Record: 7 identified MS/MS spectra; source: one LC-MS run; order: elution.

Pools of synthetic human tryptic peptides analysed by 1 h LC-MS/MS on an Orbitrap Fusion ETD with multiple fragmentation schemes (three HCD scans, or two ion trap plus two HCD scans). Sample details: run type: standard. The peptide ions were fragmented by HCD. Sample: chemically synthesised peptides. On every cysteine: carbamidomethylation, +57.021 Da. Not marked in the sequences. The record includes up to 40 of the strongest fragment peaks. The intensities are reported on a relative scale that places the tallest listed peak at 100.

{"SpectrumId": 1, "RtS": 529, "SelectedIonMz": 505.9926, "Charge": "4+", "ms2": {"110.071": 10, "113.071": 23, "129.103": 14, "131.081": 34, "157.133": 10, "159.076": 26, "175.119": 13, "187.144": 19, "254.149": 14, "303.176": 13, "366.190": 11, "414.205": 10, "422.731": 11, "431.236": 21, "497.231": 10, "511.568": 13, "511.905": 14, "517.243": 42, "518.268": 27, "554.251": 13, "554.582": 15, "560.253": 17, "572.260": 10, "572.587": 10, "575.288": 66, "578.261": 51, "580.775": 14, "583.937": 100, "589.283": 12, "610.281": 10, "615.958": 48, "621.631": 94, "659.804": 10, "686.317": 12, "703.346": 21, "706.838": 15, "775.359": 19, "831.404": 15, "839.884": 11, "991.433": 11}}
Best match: GTLAEHRQHCQQGSQQR - near certain
Peaks accounted for: [(110.071, "immonium H"), (131.081, "a2"), (159.076, "b2"), (175.119, "y1"), (254.149, "b3-H2O"), (303.176, "y2"), (414.205, "y3-NH3"), (431.236, "y3"), (517.243, "y12³⁺"), (518.268, "y4"), (560.253, "y13³⁺"), (575.288, "y5"), (583.937, "y14³⁺"), (621.631, "y15³⁺"), (659.804, "b11²⁺"), (686.317, "y6-NH3"), (703.346, "y6"), (706.838, "y11²⁺"), (775.359, "y12²⁺"), (831.404, "y7"), (839.884, "y13²⁺"), (991.433, "y8")]

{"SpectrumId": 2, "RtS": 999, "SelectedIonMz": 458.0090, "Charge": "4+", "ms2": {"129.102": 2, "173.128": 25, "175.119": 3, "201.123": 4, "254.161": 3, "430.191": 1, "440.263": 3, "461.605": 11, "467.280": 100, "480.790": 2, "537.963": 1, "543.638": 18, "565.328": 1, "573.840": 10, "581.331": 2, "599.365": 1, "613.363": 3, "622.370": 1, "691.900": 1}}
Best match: SLGGDPRPVKPREPPAR - very likely
Peaks accounted for: [(173.128, "a2"), (175.119, "y1"), (201.123, "b2"), (254.161, "int(PR)"), (430.191, "b5"), (440.263, "y4"), (467.280, "y12³⁺"), (543.638, "y15³⁺"), (565.328, "y10-NH3²⁺"), (573.840, "y10²⁺"), (581.331, "y16³⁺"), (691.900, "y12-NH3²⁺")]

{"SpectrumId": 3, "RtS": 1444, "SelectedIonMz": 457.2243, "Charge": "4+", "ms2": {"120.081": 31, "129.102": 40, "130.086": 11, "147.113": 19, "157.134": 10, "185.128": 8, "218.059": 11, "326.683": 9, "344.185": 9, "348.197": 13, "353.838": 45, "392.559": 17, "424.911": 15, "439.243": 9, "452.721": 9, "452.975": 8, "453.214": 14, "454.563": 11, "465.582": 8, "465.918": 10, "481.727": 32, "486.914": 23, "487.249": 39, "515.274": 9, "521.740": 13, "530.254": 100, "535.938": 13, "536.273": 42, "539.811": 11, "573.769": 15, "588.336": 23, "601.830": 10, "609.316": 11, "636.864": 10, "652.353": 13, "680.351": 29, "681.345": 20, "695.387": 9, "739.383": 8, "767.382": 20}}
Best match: AFRFSASPGCGRPSSNK - very likely
Peaks accounted for: [(120.081, "immonium F"), (129.102, "y1-H2O"), (130.086, "y1-NH3"), (147.113, "y1"), (218.059, "int(GC)"), (353.838, "y10³⁺"), (452.721, "p-H2O⁴⁺"), (452.975, "p-H2O⁴⁺ iso1"), (453.214, "y8²⁺"), (481.727, "y9²⁺"), (521.740, "y10-NH3²⁺"), (530.254, "y10²⁺"), (573.769, "y11²⁺"), (609.316, "b5"), (652.353, "a6"), (680.351, "b6"), (739.383, "a7"), (767.382, "b7")]

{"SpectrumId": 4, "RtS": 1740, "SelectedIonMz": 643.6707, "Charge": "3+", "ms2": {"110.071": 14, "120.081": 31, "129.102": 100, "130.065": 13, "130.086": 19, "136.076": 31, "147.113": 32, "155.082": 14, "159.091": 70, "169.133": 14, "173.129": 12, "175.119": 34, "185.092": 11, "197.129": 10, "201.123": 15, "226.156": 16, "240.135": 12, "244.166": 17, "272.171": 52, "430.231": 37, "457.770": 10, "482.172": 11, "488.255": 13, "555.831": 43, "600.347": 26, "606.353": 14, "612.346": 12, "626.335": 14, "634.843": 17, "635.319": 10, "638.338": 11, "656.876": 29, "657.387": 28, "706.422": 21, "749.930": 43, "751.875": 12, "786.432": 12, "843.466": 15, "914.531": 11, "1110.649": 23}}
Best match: EDWSVTTPVKEVKPGEK - near certain
Peaks accounted for: [(129.102, "y1-H2O"), (130.086, "y1-NH3"), (147.113, "y1"), (155.082, "int(PG)"), (159.091, "immonium W"), (169.133, "int(PV-CO)"), (173.129, "int(VT-CO)"), (197.129, "int(PV)"), (201.123, "int(VT)"), (226.156, "int(KP)"), (430.231, "y4"), (457.770, "y8²⁺"), (555.831, "y10²⁺"), (606.353, "y11²⁺"), (656.876, "y12²⁺"), (657.387, "y6"), (706.422, "y13²⁺"), (749.930, "y14²⁺"), (786.432, "y7"), (914.531, "y8"), (1110.649, "y10")]

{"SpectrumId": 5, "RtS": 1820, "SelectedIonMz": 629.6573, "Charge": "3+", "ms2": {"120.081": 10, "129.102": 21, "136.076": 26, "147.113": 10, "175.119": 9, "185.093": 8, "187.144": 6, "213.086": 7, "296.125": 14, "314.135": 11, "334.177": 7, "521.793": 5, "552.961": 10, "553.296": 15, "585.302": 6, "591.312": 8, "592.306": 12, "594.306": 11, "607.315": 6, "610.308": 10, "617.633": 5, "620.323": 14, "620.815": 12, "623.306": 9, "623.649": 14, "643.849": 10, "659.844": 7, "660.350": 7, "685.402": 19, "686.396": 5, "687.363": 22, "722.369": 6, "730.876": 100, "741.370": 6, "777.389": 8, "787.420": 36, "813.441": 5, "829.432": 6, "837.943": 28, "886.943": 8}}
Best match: DPTLSSVQASQLEEARR - near certain
Peaks accounted for: [(175.119, "y1"), (185.093, "a2"), (213.086, "b2"), (296.125, "b3-H2O"), (314.135, "b3"), (585.302, "y10-H2O²⁺"), (591.312, "y16³⁺"), (594.306, "y10²⁺"), (623.649, "p-H2O³⁺"), (643.849, "y11²⁺"), (660.350, "y5"), (687.363, "y12²⁺"), (722.369, "y13-NH3²⁺"), (730.876, "y13²⁺"), (787.420, "y14²⁺"), (829.432, "y15-NH3²⁺"), (837.943, "y15²⁺")]

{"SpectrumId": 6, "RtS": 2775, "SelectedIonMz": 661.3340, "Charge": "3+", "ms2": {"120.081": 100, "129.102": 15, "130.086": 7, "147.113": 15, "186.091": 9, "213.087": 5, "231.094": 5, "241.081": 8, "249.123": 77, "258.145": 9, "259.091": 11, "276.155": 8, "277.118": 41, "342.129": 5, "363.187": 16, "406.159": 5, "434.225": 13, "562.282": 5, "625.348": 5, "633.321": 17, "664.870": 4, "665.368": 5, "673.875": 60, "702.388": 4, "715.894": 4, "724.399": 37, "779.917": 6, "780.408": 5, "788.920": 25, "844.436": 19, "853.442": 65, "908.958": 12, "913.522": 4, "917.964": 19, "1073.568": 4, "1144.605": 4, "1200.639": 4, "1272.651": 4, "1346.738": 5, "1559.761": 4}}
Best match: FEEETPFSRLIAQASEK - near certain
Peaks accounted for: [(120.081, "immonium F"), (129.102, "y1-H2O"), (130.086, "y1-NH3"), (147.113, "y1"), (241.081, "int(EE-H2O)"), (249.123, "a2"), (258.145, "y2-H2O"), (259.091, "int(EE)"), (276.155, "y2"), (277.118, "b2"), (363.187, "y3"), (406.159, "b3"), (434.225, "y4"), (562.282, "y5"), (625.348, "y11²⁺"), (633.321, "y6"), (664.870, "y12-H2O²⁺"), (665.368, "y12-NH3²⁺"), (673.875, "y12²⁺"), (724.399, "y13²⁺"), (779.917, "y14-H2O²⁺"), (780.408, "y14-NH3²⁺"), (788.920, "y14²⁺"), (844.436, "y15-H2O²⁺"), (853.442, "y15²⁺"), (908.958, "y16-H2O²⁺"), (917.964, "y16²⁺"), (1346.738, "y12")]

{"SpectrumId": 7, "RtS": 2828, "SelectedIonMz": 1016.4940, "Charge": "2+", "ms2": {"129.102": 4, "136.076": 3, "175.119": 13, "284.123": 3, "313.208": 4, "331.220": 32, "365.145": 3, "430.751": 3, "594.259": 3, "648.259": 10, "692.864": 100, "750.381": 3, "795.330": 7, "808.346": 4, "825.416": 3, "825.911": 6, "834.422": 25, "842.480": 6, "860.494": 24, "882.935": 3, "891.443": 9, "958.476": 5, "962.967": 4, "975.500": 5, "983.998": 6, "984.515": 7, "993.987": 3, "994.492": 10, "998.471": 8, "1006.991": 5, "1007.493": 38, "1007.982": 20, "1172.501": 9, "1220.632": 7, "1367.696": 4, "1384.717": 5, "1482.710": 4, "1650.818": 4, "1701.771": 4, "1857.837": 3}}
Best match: YSNPADFYVDLTSIDRR - near certain
Peaks accounted for: [(136.076, "immonium Y"), (175.119, "y1"), (284.123, "int(PAD)"), (313.208, "y2-H2O"), (331.220, "y2"), (365.145, "b3"), (594.259, "int(PADFY)"), (648.259, "b6"), (692.864, "y11²⁺"), (750.381, "y12²⁺"), (795.330, "b7"), (825.416, "y14-H2O²⁺"), (825.911, "y14-NH3²⁺"), (834.422, "y14²⁺"), (842.480, "y7-H2O"), (860.494, "y7"), (882.935, "y15-NH3²⁺"), (891.443, "y15²⁺"), (1007.493, "p-H2O²⁺"), (1007.982, "p-NH3²⁺"), (1220.632, "y10-NH3"), (1367.696, "y11-NH3"), (1384.717, "y11"), (1482.710, "y12-NH3"), (1650.818, "y14-NH3"), (1701.771, "b15")]